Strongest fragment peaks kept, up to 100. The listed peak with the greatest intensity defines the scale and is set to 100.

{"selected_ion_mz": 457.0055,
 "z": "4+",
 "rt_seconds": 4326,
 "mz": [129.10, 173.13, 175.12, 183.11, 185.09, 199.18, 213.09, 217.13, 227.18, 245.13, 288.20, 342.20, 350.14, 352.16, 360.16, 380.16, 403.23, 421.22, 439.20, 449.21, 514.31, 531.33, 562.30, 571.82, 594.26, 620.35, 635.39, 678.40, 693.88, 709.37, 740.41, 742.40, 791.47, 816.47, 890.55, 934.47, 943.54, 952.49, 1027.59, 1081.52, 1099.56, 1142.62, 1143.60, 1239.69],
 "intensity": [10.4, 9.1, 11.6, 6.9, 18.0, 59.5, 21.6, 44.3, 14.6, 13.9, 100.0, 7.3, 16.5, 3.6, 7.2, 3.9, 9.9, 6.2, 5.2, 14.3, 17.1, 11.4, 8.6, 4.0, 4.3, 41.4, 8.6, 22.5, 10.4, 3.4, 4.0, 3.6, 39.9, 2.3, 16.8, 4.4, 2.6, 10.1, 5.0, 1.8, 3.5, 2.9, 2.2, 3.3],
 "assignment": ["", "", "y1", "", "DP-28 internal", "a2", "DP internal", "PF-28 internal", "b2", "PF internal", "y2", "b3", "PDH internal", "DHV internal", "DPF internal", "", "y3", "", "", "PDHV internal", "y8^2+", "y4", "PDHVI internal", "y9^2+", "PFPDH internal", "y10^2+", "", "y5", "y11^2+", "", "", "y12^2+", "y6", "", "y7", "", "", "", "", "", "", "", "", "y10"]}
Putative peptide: LLDPFPDHVIFKDLR, confident
Elemental formula: C87H133N21O22
Calculated mass: 1823.9934 Da
Explained intensity: 85%
Protein: Serine-protein kinase ATM (Atm, Q62388)
Residues: 1567-1581
Organism: Mus musculus
Neutral mass: 1823.993 Da
Residues the ladder does not order: none

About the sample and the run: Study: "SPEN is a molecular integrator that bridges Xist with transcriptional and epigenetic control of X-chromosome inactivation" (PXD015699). Source species: Mus musculus. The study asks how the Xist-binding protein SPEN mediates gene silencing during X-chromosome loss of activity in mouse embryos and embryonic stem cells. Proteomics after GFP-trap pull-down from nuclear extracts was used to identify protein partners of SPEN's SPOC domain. Recorded for this sample: material: nuclear extract; extract: GFP-trap immunoprecipitate. Proteins were proteolysed with trypsin. Spectra were acquired by HCD fragmentation; the instrument was Q Exactive HF-X.